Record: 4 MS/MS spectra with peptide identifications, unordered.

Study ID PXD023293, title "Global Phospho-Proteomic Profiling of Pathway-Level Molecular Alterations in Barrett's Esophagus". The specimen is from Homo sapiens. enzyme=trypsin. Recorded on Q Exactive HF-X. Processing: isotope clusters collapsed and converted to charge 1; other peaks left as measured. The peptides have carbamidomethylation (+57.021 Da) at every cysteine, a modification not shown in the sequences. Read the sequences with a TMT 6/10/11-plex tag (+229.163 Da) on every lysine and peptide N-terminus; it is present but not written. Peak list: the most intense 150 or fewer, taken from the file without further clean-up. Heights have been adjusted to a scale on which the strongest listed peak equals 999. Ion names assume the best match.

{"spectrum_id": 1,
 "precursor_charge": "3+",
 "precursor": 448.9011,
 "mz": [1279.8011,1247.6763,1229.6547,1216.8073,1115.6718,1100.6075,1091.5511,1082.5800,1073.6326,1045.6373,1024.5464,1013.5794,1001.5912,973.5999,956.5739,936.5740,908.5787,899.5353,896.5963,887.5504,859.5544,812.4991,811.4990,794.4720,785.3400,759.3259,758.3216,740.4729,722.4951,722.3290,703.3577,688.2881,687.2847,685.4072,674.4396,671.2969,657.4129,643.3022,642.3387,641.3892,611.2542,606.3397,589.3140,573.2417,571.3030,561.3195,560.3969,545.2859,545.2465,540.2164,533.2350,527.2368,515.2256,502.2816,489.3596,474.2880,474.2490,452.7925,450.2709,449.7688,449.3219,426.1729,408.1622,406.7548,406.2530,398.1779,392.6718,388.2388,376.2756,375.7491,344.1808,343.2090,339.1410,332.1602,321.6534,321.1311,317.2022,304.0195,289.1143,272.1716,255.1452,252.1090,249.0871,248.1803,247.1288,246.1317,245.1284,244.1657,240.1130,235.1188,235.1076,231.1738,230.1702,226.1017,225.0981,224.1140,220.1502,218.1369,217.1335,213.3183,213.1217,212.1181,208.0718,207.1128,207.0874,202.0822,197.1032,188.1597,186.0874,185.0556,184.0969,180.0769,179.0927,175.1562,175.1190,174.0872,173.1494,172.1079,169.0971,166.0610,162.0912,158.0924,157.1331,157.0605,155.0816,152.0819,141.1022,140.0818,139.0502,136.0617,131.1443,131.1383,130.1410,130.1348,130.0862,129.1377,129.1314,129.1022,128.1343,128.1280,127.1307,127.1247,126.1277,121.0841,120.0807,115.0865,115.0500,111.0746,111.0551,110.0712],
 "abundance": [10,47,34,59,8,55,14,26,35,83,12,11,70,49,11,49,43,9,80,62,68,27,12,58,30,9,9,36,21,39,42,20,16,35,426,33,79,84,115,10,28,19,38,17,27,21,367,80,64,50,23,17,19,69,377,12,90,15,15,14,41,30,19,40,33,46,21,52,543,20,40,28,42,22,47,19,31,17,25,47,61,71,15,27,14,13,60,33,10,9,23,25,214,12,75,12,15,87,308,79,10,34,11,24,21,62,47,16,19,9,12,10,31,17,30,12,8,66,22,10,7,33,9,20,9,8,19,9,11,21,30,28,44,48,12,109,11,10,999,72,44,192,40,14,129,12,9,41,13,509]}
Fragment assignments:
* 175.1190 = y1 +R
* 272.1716 = y2 +P
* 343.2090 = y3 +A
* 172.1079 = y3++
* 474.2490 = y4 +M
* 545.2859 = y5 +A
* 642.3387 = y6 +P
* 317.2022 = b1 +S
* 388.2388 = b2 +A
* 502.2816 = b3 +N
* 589.3140 = b4 +S
* 703.3577 = b5 +N
* 158.0924 = y1-NH3
* 255.1452 = y2-NH3
* 571.3030 = b4-H2O
* 474.2880 = a3
* 561.3195 = a4
* 230.1702 = whole tag
* 126.1277 = reporter
* 127.1247 = reporter
* 127.1307 = reporter
* 128.1280 = reporter
* 128.1343 = reporter
* 129.1314 = reporter
* 129.1377 = reporter
* 130.1348 = reporter
* 130.1410 = reporter
* 131.1383 = reporter
* 131.1443 = reporter
* 231.1738 = whole tag iso1
Assignment: SANSNPAMAPR (prob. 0.90)

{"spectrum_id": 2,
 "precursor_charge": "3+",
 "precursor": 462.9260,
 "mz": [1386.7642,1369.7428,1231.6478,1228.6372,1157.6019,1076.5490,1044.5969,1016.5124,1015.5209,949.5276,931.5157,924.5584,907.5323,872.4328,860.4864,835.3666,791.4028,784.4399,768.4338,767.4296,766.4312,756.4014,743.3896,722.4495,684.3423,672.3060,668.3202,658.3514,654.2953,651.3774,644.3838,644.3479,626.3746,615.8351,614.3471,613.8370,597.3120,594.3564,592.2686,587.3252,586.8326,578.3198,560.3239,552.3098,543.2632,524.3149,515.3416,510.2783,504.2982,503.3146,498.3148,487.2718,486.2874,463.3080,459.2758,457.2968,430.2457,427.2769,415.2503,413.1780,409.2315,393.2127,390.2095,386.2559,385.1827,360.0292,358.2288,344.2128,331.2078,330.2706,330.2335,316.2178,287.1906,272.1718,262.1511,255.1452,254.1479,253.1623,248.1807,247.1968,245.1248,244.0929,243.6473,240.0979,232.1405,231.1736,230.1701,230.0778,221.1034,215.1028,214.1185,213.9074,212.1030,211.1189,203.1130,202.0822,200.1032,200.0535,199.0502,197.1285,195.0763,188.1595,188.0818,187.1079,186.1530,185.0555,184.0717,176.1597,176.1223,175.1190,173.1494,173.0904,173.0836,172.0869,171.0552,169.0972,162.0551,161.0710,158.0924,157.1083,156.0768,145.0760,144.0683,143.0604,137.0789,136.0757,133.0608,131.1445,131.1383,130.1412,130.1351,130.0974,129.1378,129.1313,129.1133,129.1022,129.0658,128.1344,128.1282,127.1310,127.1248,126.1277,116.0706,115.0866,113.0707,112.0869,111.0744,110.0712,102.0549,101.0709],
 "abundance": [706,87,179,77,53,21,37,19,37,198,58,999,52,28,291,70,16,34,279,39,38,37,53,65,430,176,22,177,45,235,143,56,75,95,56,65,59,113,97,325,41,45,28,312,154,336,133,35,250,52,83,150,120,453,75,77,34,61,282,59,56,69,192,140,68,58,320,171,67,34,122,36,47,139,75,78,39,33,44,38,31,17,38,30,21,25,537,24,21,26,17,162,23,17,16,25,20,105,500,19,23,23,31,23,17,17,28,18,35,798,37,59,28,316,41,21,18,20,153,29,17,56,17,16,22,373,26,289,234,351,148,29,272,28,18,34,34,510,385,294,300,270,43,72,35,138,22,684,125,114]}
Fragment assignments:
* 175.1190 = y1 +R
* 515.3416 = y4 +ALR
* 644.3838 = y5 +E
* 358.2288 = b1 +Q
* 486.2874 = b2 +Q
* 614.3471 = b3 +Q
* 743.3896 = b4 +E
* 872.4328 = b5 +E
* 157.1083 = y1-H2O
* 158.0924 = y1-NH3
* 427.2769 = y3-NH3
* 498.3148 = y4-NH3
* 626.3746 = y5-H2O
* 756.4014 = y6-NH3
* 330.2335 = a1
* 1386.7642 = precursor
* 101.0709 = imm(Q)
* 102.0549 = imm(E)
* 112.0869 = imm(R-NH3)
* 129.1133 = imm(R)
* 230.1701 = whole tag
* 126.1277 = reporter
* 127.1248 = reporter
* 127.1310 = reporter
* 128.1282 = reporter
* 128.1344 = reporter
* 129.1313 = reporter
* 129.1378 = reporter
* 130.1351 = reporter
* 130.1412 = reporter
* 131.1383 = reporter
* 131.1445 = reporter
* 176.1223 = y1 iso1
* 231.1736 = whole tag iso1
Assignment: QQQEEALRR (prob. 0.99)

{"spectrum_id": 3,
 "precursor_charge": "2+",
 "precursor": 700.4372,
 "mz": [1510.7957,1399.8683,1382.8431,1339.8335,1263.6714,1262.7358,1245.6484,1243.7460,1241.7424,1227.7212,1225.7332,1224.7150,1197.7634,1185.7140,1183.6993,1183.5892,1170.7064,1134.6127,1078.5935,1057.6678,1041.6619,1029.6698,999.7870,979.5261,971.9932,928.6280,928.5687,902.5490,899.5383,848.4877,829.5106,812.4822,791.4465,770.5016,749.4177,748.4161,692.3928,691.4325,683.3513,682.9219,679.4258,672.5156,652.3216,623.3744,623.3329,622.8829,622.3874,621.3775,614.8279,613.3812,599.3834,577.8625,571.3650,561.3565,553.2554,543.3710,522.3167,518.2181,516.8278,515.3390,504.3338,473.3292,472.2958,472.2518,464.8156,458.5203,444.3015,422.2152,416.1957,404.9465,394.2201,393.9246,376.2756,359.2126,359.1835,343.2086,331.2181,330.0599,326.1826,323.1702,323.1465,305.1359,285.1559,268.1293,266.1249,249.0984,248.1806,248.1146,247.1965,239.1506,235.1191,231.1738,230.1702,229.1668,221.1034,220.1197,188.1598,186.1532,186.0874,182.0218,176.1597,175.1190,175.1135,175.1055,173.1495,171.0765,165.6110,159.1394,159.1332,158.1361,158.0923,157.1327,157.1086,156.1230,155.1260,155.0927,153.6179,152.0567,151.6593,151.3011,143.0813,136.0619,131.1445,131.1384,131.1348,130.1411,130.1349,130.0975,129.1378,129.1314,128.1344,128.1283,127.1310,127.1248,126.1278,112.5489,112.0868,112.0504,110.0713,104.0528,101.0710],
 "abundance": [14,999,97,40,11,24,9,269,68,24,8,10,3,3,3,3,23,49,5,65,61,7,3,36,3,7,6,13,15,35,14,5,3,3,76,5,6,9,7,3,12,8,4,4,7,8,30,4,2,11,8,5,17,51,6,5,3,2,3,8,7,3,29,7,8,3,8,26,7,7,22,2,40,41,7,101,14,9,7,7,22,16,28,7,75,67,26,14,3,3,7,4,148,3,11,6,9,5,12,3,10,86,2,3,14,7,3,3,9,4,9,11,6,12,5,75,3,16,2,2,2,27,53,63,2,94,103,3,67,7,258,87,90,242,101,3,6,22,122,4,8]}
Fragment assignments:
* 175.1190 = y1 +R
* 343.2086 = y3 +PA
* 472.2518 = y4 +E
* 829.5106 = y5 +K
* 928.5687 = y6 +V
* 1041.6619 = y7 +L
* 359.2126 = b1 +E
* 472.2958 = b2 +L
* 571.3650 = b3 +V
* 928.6280 = b4 +K
* 464.8156 = b4++
* 1057.6678 = b5 +E
* 577.8625 = b6++ +P
* 613.3812 = b7++ +A
* 157.1086 = y1-H2O
* 158.0923 = y1-NH3
* 326.1826 = y3-NH3
* 812.4822 = y5-NH3
* 331.2181 = a1
* 444.3015 = a2
* 543.3710 = a3
* 1029.6698 = a5
* 691.4325 = precursor-H2O++
* 1399.8683 = precursor
* 112.0868 = imm(R-NH3)
* 230.1702 = whole tag
* 126.1278 = reporter
* 127.1248 = reporter
* 127.1310 = reporter
* 128.1283 = reporter
* 128.1344 = reporter
* 129.1314 = reporter
* 129.1378 = reporter
* 130.1349 = reporter
* 130.1411 = reporter
* 131.1348 = reporter
* 131.1384 = reporter
* 131.1445 = reporter
* 231.1738 = whole tag iso1
Assignment: ELVKEPAR (prob. 0.90)

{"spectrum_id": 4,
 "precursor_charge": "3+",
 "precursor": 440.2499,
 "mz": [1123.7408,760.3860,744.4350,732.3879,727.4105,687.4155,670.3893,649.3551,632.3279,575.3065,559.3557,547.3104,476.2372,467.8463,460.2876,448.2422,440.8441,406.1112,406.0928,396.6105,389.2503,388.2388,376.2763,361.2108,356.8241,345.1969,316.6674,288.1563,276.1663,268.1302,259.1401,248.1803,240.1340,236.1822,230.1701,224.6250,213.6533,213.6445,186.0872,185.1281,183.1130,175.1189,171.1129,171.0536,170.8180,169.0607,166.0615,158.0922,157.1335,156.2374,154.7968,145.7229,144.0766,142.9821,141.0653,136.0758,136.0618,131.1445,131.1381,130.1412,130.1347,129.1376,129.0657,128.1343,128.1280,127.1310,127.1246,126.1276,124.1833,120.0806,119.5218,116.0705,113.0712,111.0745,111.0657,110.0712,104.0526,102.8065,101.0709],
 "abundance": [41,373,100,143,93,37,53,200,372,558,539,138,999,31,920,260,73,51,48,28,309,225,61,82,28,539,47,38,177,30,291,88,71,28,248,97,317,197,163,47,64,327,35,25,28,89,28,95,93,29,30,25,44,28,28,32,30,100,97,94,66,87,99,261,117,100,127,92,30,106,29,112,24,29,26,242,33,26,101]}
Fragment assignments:
* 175.1189 = y1 +R
* 276.1663 = y2 +T
* 389.2503 = y3 +I
* 460.2876 = y4 +A
* 559.3557 = y5 +V
* 687.4155 = y6 +Q
* 744.4350 = y7 +G
* 345.1969 = b1 +D
* 476.2372 = b2 +M
* 575.3065 = b3 +V
* 632.3279 = b4 +G
* 760.3860 = b5 +Q
* 158.0922 = y1-NH3
* 259.1401 = y2-NH3
* 670.3893 = y6-NH3
* 727.4105 = y7-NH3
* 448.2422 = a2
* 547.3104 = a3
* 732.3879 = a5
* 157.1335 = internal AI-CO
* 171.1129 = internal VA
* 185.1281 = internal AI
* 186.0872 = internal GQ
* 101.0709 = imm(Q)
* 104.0526 = imm(M)
* 230.1701 = whole tag
* 126.1276 = reporter
* 127.1246 = reporter
* 127.1310 = reporter
* 128.1280 = reporter
* 128.1343 = reporter
* 129.1376 = reporter
* 130.1347 = reporter
* 130.1412 = reporter
* 131.1381 = reporter
* 131.1445 = reporter
Assignment: DMVGQVAITR (prob. 0.99)